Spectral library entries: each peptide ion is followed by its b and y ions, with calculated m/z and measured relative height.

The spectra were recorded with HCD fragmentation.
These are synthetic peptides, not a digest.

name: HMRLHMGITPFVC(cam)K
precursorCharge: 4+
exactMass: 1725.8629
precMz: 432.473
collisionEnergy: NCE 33
mz: [147.11, 213.11, 269.11, 288.48, 307.14, 325.67, 326.17, 338.18, 359.85, 403.70, 406.21, 425.21, 432.21, 441.23, 461.25, 488.75, 538.29, 539.28, 553.28, 650.33, 675.35, 806.39, 863.41, 921.49]
rel_int: [20, 1, 5, 2, 47, 24, 7, 33, 4, 17, 30, 2, 100, 3, 4, 21, 4, 8, 25, 23, 13, 1, 7, 1]
label: ["y1", "b3(2+)", "b2", "b7(3+)", "y2", "y5(2+)", "b8(3+)", "b5(2+)", "b9(3+)", "b6(2+)", "y3", "b3", "b7(2+)", "b11(3+)", "y8(2+)", "b8(2+)", "b4", "b9(2+)", "y4", "y5", "b5", "b6", "b7", "y8"]

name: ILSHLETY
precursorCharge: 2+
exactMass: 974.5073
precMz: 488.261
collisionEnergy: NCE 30
mz: [182.08, 227.18, 283.13, 347.20, 397.72, 451.27, 525.26, 564.35, 662.31, 693.39, 749.35, 794.44, 862.43]
rel_int: [100, 18, 55, 2, 2, 30, 2, 17, 9, 42, 37, 23, 31]
label: ["y1", "b2", "y2", "b6(2+)", "b7(2+)", "b4", "y4", "b5", "y5", "b6", "y6", "b7", "y7"]

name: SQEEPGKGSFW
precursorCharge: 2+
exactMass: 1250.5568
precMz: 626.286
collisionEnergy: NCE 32
mz: [205.10, 216.10, 345.14, 352.17, 389.70, 474.18, 496.22, 624.31, 681.34, 756.35, 778.39, 813.37, 900.41, 907.43, 1036.47, 1047.47]
rel_int: [16, 60, 23, 6, 5, 6, 1, 7, 8, 1, 100, 1, 4, 7, 15, 4]
label: ["y1", "b2", "b3", "y2", "y7(2+)", "b4", "y4", "y5", "y6", "b7", "y7", "b8", "b9", "y8", "y9", "b10"]

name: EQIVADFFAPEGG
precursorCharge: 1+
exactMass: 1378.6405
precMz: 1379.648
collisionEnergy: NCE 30
mz: [258.11, 359.16, 371.19, 430.19, 470.26, 541.30, 803.39, 950.46]
rel_int: [41, 100, 47, 33, 19, 17, 15, 17]
label: ["b2", "y4", "b3", "y5", "b4", "b5", "b7", "b8"]

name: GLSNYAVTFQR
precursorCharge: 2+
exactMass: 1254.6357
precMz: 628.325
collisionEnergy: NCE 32
mz: [171.11, 175.12, 258.14, 303.18, 372.19, 450.25, 535.25, 551.29, 650.36, 721.40, 884.46, 998.51, 1085.54]
rel_int: [31, 23, 12, 5, 5, 10, 7, 59, 60, 100, 48, 21, 20]
label: ["b2", "y1", "b3", "y2", "b4", "y3", "b5", "y4", "y5", "y6", "y7", "y8", "y9"]

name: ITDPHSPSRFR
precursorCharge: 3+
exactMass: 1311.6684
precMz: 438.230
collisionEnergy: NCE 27
mz: [175.12, 215.14, 322.19, 330.17, 331.69, 375.21, 443.74, 492.26, 549.78, 564.28, 600.30, 662.37, 749.41]
rel_int: [2, 4, 1, 1, 1, 3, 5, 100, 18, 1, 38, 1, 1]
label: ["y1", "b2", "y2", "b3", "y5(2+)", "y6(2+)", "y7(2+)", "y8(2+)", "y9(2+)", "b5", "y10(2+)", "y5", "y6"]

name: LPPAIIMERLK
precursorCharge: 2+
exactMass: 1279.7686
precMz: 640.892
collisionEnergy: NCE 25
mz: [147.11, 211.14, 260.20, 308.20, 379.23, 416.30, 492.32, 511.30, 535.82, 545.34, 567.84, 584.35, 605.40, 676.38, 736.44, 789.47, 865.49, 902.55, 973.59, 1021.59, 1070.64, 1134.67, 1167.69]
rel_int: [4, 30, 1, 2, 7, 3, 9, 2, 30, 2, 2, 100, 4, 7, 1, 13, 2, 5, 3, 1, 63, 1, 1]
label: ["y1", "b2", "y2", "b3", "b4", "y3", "b5", "b9(2+)", "y9(2+)", "y4", "b10(2+)", "y10(2+)", "b6", "y5", "b7", "y6", "b8", "y7", "y8", "b9", "y9", "b10", "y10"]

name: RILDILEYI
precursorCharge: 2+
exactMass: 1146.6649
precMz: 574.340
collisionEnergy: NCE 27
mz: [132.10, 295.17, 362.74, 383.28, 427.26, 498.30, 611.39, 724.47, 853.51, 1016.58]
rel_int: [13, 32, 3, 1, 3, 6, 18, 25, 100, 21]
label: ["y1", "y2", "b6(2+)", "b3", "b7(2+)", "b4", "b5", "b6", "b7", "b8"]

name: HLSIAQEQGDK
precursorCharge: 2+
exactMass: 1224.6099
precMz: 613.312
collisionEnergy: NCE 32
mz: [147.11, 251.15, 261.66, 262.14, 319.16, 325.68, 338.18, 390.21, 447.22, 451.27, 522.30, 576.26, 650.36, 704.32, 775.36, 779.40, 888.44, 907.46, 964.48, 975.47, 1079.51, 1088.56]
rel_int: [10, 97, 1, 5, 12, 1, 10, 1, 14, 5, 7, 11, 6, 8, 23, 7, 13, 3, 2, 100, 5, 29]
label: ["y1", "b2", "b5(2+)", "y2", "y3", "b6(2+)", "b3", "b7(2+)", "y4", "b4", "b5", "y5", "b6", "y6", "y7", "b7", "y8", "b8", "b9", "y9", "b10", "y10"]

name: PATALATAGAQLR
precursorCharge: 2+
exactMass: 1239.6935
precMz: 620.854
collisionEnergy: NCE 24
mz: [169.10, 175.12, 270.14, 288.20, 341.18, 416.26, 454.27, 487.30, 525.30, 536.81, 544.32, 615.36, 626.35, 697.39, 716.40, 754.41, 787.44, 825.45, 900.53, 953.51, 971.56, 1066.59, 1072.61, 1143.65]
rel_int: [39, 11, 30, 7, 54, 7, 64, 9, 43, 5, 64, 41, 18, 14, 83, 6, 100, 4, 40, 3, 15, 3, 26, 6]
label: ["b2", "y1", "b3", "y2", "b4", "y3", "b5", "y4", "b6", "y11(2+)", "y5", "y6", "b7", "b8", "y7", "b9", "y8", "b10", "y9", "b11", "y10", "b12", "y11", "y12"]

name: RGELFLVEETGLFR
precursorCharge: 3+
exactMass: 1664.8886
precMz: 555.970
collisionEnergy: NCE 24
mz: [175.12, 228.63, 246.65, 297.17, 302.17, 322.19, 343.17, 358.71, 361.70, 408.24, 426.22, 435.27, 456.26, 472.76, 475.75, 492.29, 532.29, 537.28, 587.81, 593.34, 603.32, 605.83, 616.32, 672.86, 716.41, 722.38, 726.89, 815.48, 851.43, 944.52, 950.49, 1063.58, 1073.56, 1231.63, 1344.72]
rel_int: [6, 1, 1, 8, 4, 20, 1, 19, 1, 19, 4, 10, 10, 10, 8, 52, 1, 4, 5, 46, 59, 1, 1, 1, 100, 40, 1, 37, 52, 12, 13, 1, 5, 1, 1]
label: ["y1", "b4(2+)", "y4(2+)", "y5(2+)", "b5(2+)", "y2", "b3", "b6(2+)", "y6(2+)", "b7(2+)", "y7(2+)", "y3", "b4", "b8(2+)", "y8(2+)", "y4", "y9(2+)", "b9(2+)", "b10(2+)", "y5", "b5", "y10(2+)", "b11(2+)", "b12(2+)", "b6", "y6", "y12(2+)", "b7", "y7", "b8", "y8", "y9", "b9", "b11", "b12"]